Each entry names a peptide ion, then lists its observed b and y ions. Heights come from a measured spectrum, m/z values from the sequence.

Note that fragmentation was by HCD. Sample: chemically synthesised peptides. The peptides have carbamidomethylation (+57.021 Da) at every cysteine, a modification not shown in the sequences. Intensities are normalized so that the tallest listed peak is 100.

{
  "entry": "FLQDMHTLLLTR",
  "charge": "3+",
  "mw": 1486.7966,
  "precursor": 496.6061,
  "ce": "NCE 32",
  "mz_values": [175.119, 261.160, 276.167, 389.251, 427.266, 492.787, 502.335, 550.300, 606.826, 614.329, 615.419, 670.871, 716.466, 853.525, 984.566, 1099.593],
  "intensity_values": [46, 46, 18, 37, 30, 22, 48, 27, 13, 45, 51, 37, 100, 40, 15, 12],
  "ann": ["y1", "b2", "y2", "y3", "y7 2+", "y8 2+", "y4", "y9 2+", "b10 2+", "y10 2+", "y5", "y11 2+", "y6", "y7", "y8", "y9"]
}

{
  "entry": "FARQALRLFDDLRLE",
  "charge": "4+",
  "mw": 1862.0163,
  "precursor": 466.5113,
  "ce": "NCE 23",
  "mz_values": [148.060, 219.113, 252.140, 261.145, 265.668, 287.658, 319.531, 323.182, 368.554, 380.695, 406.896, 417.246, 422.251, 445.239, 478.793, 503.272, 530.330, 534.967, 548.978, 552.327, 572.657, 574.310, 588.822, 609.841, 645.357, 667.354, 680.883, 760.384],
  "intensity_values": [7, 3, 4, 6, 4, 3, 2, 4, 2, 2, 28, 44, 2, 19, 8, 1, 22, 31, 22, 12, 100, 1, 6, 24, 25, 62, 5, 4],
  "ann": ["y1", "b2", "b4 2+", "y2", "y4 2+", "b5 2+", "b8 3+", "y5 2+", "b9 3+", "y6 2+", "b10 3+", "y3", "b7 2+", "b11 3+", "b8 2+", "b4", "y4", "b13 3+", "y13 3+", "b9 2+", "y14 3+", "b5", "y9 2+", "b10 2+", "y5", "b11 2+", "y11 2+", "y6"]
}

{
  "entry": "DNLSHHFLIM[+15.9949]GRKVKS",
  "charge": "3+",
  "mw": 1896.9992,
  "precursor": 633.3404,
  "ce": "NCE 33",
  "mz_values": [106.050, 230.077, 234.145, 343.161, 352.659, 426.193, 430.193, 467.779, 482.735, 539.277, 567.252, 597.855, 666.384, 674.431, 704.311, 734.914, 778.430, 783.404, 821.466, 834.972, 851.379, 934.550, 964.464, 1047.634],
  "intensity_values": [8, 100, 14, 16, 3, 18, 6, 6, 17, 7, 6, 12, 32, 13, 22, 27, 37, 7, 19, 9, 15, 11, 21, 7],
  "ann": ["y1", "b2", "y2", "b3", "b6 2+", "b7 2+", "b4", "y8 2+", "b8 2+", "b9 2+", "b5", "y10 2+", "y11 2+", "y6", "b6", "y12 2+", "y13 2+", "b13 2+", "y7", "y14 2+", "b7", "y8", "b8", "y9"]
}

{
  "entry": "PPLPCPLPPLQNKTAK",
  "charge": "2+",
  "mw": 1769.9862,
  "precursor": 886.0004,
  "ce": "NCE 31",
  "mz_values": [147.113, 195.113, 308.197, 319.198, 405.250, 447.293, 498.795, 561.336, 565.280, 689.394, 732.406, 775.417, 777.429, 788.948, 812.948, 837.474, 872.470, 899.531, 996.584, 1082.607, 1206.720, 1210.665, 1324.708, 1452.803, 1463.804],
  "intensity_values": [5, 9, 77, 31, 9, 8, 5, 9, 26, 5, 40, 98, 41, 9, 19, 15, 6, 6, 100, 26, 34, 20, 6, 9, 32],
  "ann": ["y1", "b2", "b3", "y3", "b4", "y4", "y9 2+", "y5", "b5", "y6", "y13 2+", "b7", "b14 2+", "y14 2+", "b15 2+", "y15 2+", "b8", "y8", "y9", "b10", "y11", "b11", "b12", "b13", "y13"]
}

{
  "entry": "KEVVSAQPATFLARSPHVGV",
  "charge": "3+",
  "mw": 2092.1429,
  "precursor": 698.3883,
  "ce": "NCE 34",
  "mz_values": [118.086, 175.108, 258.145, 274.176, 307.679, 357.213, 371.708, 411.235, 420.235, 455.753, 456.282, 506.277, 508.288, 541.809, 543.314, 592.333, 595.320, 614.351, 627.851, 636.353, 676.378, 740.407, 742.409, 749.922, 751.421, 775.926, 793.438, 819.442, 822.458, 841.965, 868.976, 910.499, 918.510, 935.542, 983.031, 1011.547, 1082.611, 1158.615, 1183.658, 1254.695, 1351.748],
  "intensity_values": [12, 28, 63, 28, 5, 95, 23, 23, 15, 18, 47, 10, 25, 8, 23, 20, 30, 43, 5, 5, 100, 10, 100, 8, 23, 10, 45, 40, 58, 10, 25, 63, 18, 40, 10, 8, 40, 5, 38, 12, 40],
  "ann": ["y1", "y2", "b2", "y3", "b6 2+", "b3", "b7 2+", "y4", "b8 2+", "b9 2+", "b4", "b10 2+", "y5", "y10 2+", "b5", "y11 2+", "y6", "b6", "y12 2+", "b12 2+", "y13 2+", "y14 2+", "b7", "b14 2+", "y7", "y15 2+", "b15 2+", "y16 2+", "y8", "b16 2+", "y17 2+", "b9", "y18 2+", "y9", "y19 2+", "b10", "y10", "b11", "y11", "y12", "y13"]
}

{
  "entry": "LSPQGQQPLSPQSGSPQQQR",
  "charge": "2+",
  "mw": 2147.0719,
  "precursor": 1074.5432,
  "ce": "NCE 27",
  "mz_values": [175.119, 303.178, 426.235, 431.236, 483.256, 611.315, 656.347, 705.360, 739.373, 743.379, 769.390, 800.401, 836.426, 861.930, 887.433, 949.510, 974.485, 1015.492, 1018.001, 1036.542, 1112.544, 1199.576, 1261.654, 1312.660, 1409.713, 1492.739, 1537.772, 1722.852],
  "intensity_values": [5, 4, 2, 4, 2, 10, 23, 4, 28, 4, 2, 7, 7, 4, 9, 9, 100, 1, 4, 16, 55, 23, 2, 2, 51, 3, 8, 3],
  "ann": ["y1", "y2", "b4", "y3", "b5", "b6", "y5", "y13 2+", "b7", "y6", "y14 2+", "y7", "b8", "y16 2+", "y8", "b9", "y18 2+", "y9", "y19 2+", "b10", "y10", "y11", "b12", "y12", "y13", "b15", "y14", "y16"]
}

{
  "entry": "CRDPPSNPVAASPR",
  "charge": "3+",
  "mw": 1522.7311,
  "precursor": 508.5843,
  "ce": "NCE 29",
  "mz_values": [175.119, 265.113, 272.172, 313.639, 317.139, 349.203, 359.204, 414.177, 430.241, 432.166, 462.703, 501.278, 512.237, 529.219, 600.346, 697.399, 713.304, 827.346],
  "intensity_values": [3, 5, 3, 2, 2, 30, 6, 11, 18, 19, 15, 100, 2, 15, 23, 33, 12, 60],
  "ann": ["y1", "b4 2+", "y2", "b5 2+", "b2", "y7 2+", "y3", "b7 2+", "y4", "b3", "b8 2+", "y5", "b9 2+", "b4", "y6", "y7", "b6", "b7"]
}

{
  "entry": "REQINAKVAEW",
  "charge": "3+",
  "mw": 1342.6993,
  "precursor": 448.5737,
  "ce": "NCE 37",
  "mz_values": [205.097, 207.608, 286.151, 321.172, 356.690, 414.210, 420.738, 470.272, 505.791, 527.294, 570.312, 632.340, 641.337, 703.377, 712.374, 817.420, 840.469, 939.537],
  "intensity_values": [43, 4, 25, 2, 3, 100, 1, 20, 10, 27, 2, 4, 30, 4, 62, 2, 15, 1],
  "ann": ["y1", "b3 2+", "b2", "b5 2+", "b6 2+", "b3", "b7 2+", "b8 2+", "b9 2+", "b4", "b10 2+", "y5", "b5", "y6", "b6", "y7", "b7", "b8"]
}

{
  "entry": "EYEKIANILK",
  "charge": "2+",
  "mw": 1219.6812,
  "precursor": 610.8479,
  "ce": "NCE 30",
  "mz_values": [147.113, 260.197, 293.113, 373.281, 400.274, 422.156, 464.795, 481.253, 487.324, 546.327, 550.251, 558.361, 663.335, 671.445, 734.372, 799.540, 848.415, 928.583, 961.499, 1074.583],
  "intensity_values": [100, 44, 29, 9, 17, 10, 17, 4, 15, 35, 7, 51, 18, 63, 6, 46, 29, 41, 33, 18],
  "ann": ["y1", "y2", "b2", "y3", "y7 2+", "b3", "y8 2+", "b8 2+", "y4", "y9 2+", "b4", "y5", "b5", "y6", "b6", "y7", "b7", "y8", "b8", "b9"]
}

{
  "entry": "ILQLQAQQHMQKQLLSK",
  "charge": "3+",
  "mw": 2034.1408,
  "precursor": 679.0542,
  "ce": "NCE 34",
  "mz_values": [147.113, 227.175, 234.145, 347.229, 355.234, 460.313, 556.816, 716.466, 720.393, 784.422, 840.964, 844.525, 904.994, 945.025, 961.536, 975.566, 1112.625, 1240.683, 1439.779],
  "intensity_values": [68, 95, 83, 40, 85, 34, 22, 15, 75, 45, 100, 29, 54, 14, 25, 38, 42, 17, 18],
  "ann": ["y1", "b2", "y2", "y3", "b3", "y4", "y9 2+", "y6", "y12 2+", "y13 2+", "y14 2+", "y7", "y15 2+", "b16 2+", "y16 2+", "y8", "y9", "y10", "y12"]
}

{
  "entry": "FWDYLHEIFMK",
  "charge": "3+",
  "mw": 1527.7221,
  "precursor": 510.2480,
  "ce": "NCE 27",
  "mz_values": [147.113, 278.153, 334.155, 402.707, 425.222, 431.698, 449.182, 459.249, 496.219, 538.306, 540.781, 552.761, 598.294, 667.348, 691.334, 804.407, 917.491, 1080.555, 1104.515, 1195.582, 1251.583],
  "intensity_values": [9, 5, 14, 8, 5, 2, 3, 8, 2, 4, 14, 1, 100, 11, 67, 18, 6, 3, 3, 2, 1],
  "ann": ["y1", "y2", "b2", "y6 2+", "y3", "b6 2+", "b3", "y7 2+", "b7 2+", "y4", "y8 2+", "b8 2+", "y9 2+", "y5", "y10 2+", "y6", "y7", "y8", "b8", "y9", "b9"]
}